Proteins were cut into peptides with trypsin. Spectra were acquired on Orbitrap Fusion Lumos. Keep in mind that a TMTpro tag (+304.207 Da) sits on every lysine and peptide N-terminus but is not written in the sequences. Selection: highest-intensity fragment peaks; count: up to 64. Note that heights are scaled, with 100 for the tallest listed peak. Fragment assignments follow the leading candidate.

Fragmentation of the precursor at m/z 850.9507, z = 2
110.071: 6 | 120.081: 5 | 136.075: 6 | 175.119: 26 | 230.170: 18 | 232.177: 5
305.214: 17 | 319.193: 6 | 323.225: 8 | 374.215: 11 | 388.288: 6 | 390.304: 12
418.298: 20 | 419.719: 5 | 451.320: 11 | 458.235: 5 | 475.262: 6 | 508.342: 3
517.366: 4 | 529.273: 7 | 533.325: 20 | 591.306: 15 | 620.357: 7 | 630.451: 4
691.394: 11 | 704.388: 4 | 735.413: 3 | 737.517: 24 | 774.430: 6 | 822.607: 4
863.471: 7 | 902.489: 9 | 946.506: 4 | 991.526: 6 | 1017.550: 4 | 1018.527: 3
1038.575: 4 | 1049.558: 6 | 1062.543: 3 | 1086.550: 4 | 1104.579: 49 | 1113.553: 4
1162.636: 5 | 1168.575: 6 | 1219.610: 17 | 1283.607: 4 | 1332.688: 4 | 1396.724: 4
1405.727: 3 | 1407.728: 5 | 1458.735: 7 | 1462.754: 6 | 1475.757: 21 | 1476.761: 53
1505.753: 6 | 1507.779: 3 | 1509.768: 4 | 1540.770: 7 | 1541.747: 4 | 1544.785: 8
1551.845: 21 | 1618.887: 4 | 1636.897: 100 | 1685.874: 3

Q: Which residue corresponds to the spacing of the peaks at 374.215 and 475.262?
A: gap=101.047; residue=threonine (T); residue mass=101.048

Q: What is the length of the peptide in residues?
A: Peptide length = 12 residues.

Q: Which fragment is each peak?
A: immonium F 120.081; y1+ 175.119; whole tag 305.214; y3+ 374.215; a1+ 390.304; b1+ 418.298; y4-NH3+ 458.235; y4+ 475.262; b2+ 533.325; b3+ 620.357; b4+ 691.394; y6+ 735.413; b5-CH4SO+ 774.430; y7+ 863.471; b6-CH4SO+ 902.489; y8-CH4SO+ 946.506; y9-CH4SO+ 1017.550; b7-CH4SO+ 1049.558; y10-CH4SO+ 1104.579; b7+ 1113.553; b8-CH4SO+ 1162.636; y10+ 1168.575; y11-CH4SO+ 1219.610; y11+ 1283.607; b11-NH3+ 1509.768

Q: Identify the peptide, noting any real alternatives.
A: LDSAM(+15.99)QFLTAQR
How sure: 99%
Other possibilities: none close

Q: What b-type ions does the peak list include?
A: b1, b2, b3, b4 and b7.

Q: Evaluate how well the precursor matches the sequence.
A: The deviation from the calculated m/z of 850.9517 is -1.1 ppm.

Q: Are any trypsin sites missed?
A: Missed sites: 0.